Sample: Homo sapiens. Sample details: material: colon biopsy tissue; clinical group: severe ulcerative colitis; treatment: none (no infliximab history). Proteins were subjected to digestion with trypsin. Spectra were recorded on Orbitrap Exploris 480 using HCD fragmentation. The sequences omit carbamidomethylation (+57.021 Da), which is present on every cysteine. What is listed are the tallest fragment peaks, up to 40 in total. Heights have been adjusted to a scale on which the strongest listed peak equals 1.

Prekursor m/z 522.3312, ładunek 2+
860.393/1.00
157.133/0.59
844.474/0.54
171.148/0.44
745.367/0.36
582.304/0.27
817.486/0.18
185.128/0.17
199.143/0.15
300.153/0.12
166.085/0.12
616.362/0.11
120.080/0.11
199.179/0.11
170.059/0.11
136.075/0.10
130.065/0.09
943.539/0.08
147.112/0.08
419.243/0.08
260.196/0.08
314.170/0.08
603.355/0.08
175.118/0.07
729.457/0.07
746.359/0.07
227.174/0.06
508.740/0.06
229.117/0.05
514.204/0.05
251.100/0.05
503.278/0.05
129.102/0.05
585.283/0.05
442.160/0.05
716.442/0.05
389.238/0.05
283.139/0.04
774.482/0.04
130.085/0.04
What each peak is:
y1+	175.12
y5+	603.36
y6+	716.44
y7+	817.49
b2+	227.17
a2+	199.18
Proposed sequence: ILTLGK[Carbamyl]LSR
Chance of being right: 0.40
Lower-ranked matches: none
Precursor neutral mass: 1042.648 Da